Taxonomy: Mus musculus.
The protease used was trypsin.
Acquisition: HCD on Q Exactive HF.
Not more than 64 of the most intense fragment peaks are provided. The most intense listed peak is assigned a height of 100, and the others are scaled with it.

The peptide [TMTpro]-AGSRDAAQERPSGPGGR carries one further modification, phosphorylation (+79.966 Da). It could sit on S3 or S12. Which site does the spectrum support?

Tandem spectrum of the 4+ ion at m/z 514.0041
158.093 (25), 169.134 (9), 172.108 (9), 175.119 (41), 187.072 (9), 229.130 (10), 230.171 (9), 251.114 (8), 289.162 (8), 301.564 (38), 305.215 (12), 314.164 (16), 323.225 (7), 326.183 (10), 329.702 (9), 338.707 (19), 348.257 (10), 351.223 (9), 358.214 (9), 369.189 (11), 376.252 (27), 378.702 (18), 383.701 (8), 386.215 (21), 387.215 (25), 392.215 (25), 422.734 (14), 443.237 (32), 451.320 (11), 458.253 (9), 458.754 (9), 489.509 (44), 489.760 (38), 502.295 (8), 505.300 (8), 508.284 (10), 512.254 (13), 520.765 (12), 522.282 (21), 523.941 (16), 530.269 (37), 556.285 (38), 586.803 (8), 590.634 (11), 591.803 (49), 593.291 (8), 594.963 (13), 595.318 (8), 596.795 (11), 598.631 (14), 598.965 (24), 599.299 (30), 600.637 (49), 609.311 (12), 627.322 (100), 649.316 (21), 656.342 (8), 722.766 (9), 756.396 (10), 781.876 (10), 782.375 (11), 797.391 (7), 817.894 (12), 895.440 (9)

S3 carries the modification: [TMTpro]-AGS[Phospho]RDAAQERPSGPGGR. When tested against y(11)^2+ at 556.285, y(12)^2+ at 591.803 and y(7) at 627.322, the placement at S3 holds and the placement at S12 does not.

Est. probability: 99%
Peak identities:
m/z 175.119: y(1)
m/z 289.162: y(3)
m/z 386.215: y(4)
m/z 443.237: y(5)
m/z 530.269: y(6)
m/z 627.322: y(7)
m/z 314.164: y(7)^2+
m/z 392.215: y(8)^2+
m/z 520.765: y(10)^2+
m/z 556.285: y(11)^2+
m/z 591.803: y(12)^2+
m/z 649.316: y(13)^2+
m/z 376.252: b(1)
m/z 158.093: y(1)-NH3
m/z 369.189: y(4)-NH3
m/z 512.254: y(6)-H2O
m/z 609.311: y(7)-H2O
m/z 383.701: y(8)-NH3^2+
m/z 895.440: y(9)-NH3
m/z 502.295: b(3)-H3PO4
m/z 329.702: b(4)-H3PO4^2+
m/z 387.215: b(5)-H3PO4^2+
m/z 422.734: b(6)-H3PO4^2+
m/z 458.253: b(7)-H3PO4^2+
m/z 522.282: b(8)-H3PO4^2+
m/z 586.803: b(9)-H3PO4^2+
m/z 348.257: a(1)
m/z 489.509: parent-H3PO4^4+
m/z 187.072: int DA
m/z 305.215: whole tag
m/z 458.754: b(7)-H3PO4^2+ isotope
m/z 489.760: parent-H3PO4^4+ isotope